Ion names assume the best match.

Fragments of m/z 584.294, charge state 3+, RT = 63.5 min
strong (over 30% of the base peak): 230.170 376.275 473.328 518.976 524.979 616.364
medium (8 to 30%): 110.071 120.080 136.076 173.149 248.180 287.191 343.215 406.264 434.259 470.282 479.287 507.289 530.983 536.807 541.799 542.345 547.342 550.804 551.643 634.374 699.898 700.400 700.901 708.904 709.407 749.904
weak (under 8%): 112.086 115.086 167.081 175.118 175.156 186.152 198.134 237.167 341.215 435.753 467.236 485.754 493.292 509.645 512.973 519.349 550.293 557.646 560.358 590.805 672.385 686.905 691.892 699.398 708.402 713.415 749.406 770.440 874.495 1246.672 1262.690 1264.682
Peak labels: intact tag = 230.170 | y_2 = 473.328 | y_1 = 376.275 | b_4-98 = 616.364 | b_2 = 434.259 | y_7-98^2 = 470.282 | a_2 = 406.264 | b_1 = 287.191 | b_3 = 547.342 | imm. F = 120.080 | b_8-98^2 = 507.289 | y_3-98 = 542.345 | b_6-98 = 770.440 | a_3 = 519.349 | imm. R-17 = 112.086 | b_5-98 = 713.415 | y_2^2 = 237.167
Putative IDs: {"(+229.16)-GFLS(+79.97)PGSRS(+79.97)PK(+229.16)": "65%", "(+229.16)-GFLS(+79.97)PGS(+79.97)RSPK(+229.16)": "30%"}
From protein: Telomere-associated protein RIF1 (RIF1, Q5UIP0) | Position in protein: 2257-2267

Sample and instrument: Organism of origin: Homo sapiens. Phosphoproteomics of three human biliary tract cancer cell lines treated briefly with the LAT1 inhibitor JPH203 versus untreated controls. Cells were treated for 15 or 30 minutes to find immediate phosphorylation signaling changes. Sample conditions: material: biliary tract cancer cells; strain: KKU-100; time: 15 min; extract: Fe(III)-IMAC phosphopeptide enrichment. The proteins had been digested by trypsin. Mass spectrometer used: Q Exactive.